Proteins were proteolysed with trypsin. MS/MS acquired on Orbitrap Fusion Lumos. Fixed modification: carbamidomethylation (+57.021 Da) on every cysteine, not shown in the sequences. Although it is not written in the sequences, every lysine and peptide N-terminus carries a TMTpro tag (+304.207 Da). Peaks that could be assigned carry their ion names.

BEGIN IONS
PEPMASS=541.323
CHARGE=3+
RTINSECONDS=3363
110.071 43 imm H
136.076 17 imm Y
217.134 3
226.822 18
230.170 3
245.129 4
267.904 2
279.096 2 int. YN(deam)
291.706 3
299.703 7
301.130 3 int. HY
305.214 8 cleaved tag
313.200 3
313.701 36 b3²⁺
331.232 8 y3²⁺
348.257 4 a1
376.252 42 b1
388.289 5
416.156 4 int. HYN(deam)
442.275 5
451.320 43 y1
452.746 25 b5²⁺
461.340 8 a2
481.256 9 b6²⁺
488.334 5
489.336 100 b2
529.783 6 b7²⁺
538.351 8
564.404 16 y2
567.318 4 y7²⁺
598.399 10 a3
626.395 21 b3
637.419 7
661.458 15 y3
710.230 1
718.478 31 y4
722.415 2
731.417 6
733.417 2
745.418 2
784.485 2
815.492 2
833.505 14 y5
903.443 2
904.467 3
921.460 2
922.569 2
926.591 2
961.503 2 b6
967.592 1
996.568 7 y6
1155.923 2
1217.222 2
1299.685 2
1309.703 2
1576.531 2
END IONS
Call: AIHYN(deam)GPLK
Estimated confidence: 99%
Calculated monoisotopic mass: 1620.9485 Da | Share of listed intensity explained: 81% | Cleavages seen: 8 of 8 | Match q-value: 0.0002 | From protein: Regulator protein pilR (pilR, Q6MMW0) | Protein positions: 183-191 | Precursor neutral mass: 1620.947 Da | Stretches of unproven order: none